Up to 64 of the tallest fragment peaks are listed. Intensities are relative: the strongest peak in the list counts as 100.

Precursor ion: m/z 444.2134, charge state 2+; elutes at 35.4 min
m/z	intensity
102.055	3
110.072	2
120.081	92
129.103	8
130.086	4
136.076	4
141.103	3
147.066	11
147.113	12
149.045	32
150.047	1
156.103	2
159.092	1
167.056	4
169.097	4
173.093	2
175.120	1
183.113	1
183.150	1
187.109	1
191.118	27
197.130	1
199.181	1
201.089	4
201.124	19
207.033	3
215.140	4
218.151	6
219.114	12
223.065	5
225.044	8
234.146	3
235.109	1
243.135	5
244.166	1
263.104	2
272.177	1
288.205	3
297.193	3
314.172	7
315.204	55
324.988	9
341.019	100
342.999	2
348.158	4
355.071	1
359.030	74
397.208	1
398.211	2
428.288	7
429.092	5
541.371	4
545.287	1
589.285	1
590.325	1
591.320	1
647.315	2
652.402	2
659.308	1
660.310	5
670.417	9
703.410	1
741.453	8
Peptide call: DIDFYSK - 95%
Modified residues: none
Protein's organism: Saccharomyces cerevisiae
Neutral mass: 886.412 Da
Matched peaks: y1 = 147.113 | y2 = 234.146 | y3 = 397.208 | y5 = 659.308 | y1-H2O = 129.103 | y1-NH3 = 130.086 | a2 = 201.124 | immonium F = 120.081 | immonium Y = 136.076
Likely interfering peptide: FAEIIPAK, charge 2, m/z 444.76; its peaks: y2 = 218.151 | b2 = 219.114 | y3 = 315.204 | b3 = 348.158 | y4 = 428.288 | y5 = 541.371 | y6 = 670.417 | y7 = 741.453

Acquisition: The sample comes from Saccharomyces cerevisiae. Sample conditions: material: mitochondria; genotype: fmp40 deletion; method: Orbitrap Exploris 480, DDA positive mode. The enzyme used for digestion was trypsin. Acquired with HCD fragmentation.